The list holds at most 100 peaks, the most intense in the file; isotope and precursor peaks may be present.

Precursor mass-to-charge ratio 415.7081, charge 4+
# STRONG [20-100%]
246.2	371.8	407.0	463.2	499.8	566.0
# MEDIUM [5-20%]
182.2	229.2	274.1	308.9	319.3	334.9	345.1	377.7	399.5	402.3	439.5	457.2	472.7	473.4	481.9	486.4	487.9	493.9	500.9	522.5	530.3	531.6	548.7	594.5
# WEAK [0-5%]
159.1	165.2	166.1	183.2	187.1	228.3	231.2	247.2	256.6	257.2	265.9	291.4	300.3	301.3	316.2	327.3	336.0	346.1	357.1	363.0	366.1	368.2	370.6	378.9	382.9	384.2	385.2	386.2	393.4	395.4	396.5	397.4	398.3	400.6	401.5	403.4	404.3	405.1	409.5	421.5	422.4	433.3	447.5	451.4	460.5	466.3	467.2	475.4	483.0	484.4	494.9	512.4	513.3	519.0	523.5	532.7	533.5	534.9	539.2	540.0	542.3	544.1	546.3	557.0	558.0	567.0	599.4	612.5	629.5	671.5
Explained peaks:
mz,ion
546.3,y4
472.7,y7++
522.5,y8++
566.0,y9++
377.7,y9+++
439.5,y11+++
463.2,y12+++
274.1,b2
345.1,b3
530.3,b5
493.9,b13+++
246.2,a2
Call: C(+57.02)LAGKSVTC(+57.02)HVKHY
Probability: 0.99
Modified residues: carbamidomethylation on C1 and carbamidomethylation on C9 | Elemental formula: C71H114N22O20S2 | Intensity explained: 36% | Protein match: Immunoglobulin heavy constant alpha 1 (IGHA1, P01876) | Organism: Homo sapiens | Neutral mass: 1658.803 Da

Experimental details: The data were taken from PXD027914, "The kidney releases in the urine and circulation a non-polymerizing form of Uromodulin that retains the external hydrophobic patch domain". The sample was sourced from Homo sapiens. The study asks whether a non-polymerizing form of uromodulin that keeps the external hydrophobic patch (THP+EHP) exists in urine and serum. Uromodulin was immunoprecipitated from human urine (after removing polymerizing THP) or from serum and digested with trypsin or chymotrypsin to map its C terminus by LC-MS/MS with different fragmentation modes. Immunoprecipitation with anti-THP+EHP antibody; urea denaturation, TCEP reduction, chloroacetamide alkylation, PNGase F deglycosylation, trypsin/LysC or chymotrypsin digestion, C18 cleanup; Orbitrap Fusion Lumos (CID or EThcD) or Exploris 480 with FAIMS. Experimental condition: method: Orbitrap Fusion Lumos, chymotrypsin digest, CID. The digest was prepared with chymotrypsin. Ion dissociation was performed by CID. Low-resolution MS/MS; allow 0.5 m/z on fragment masses.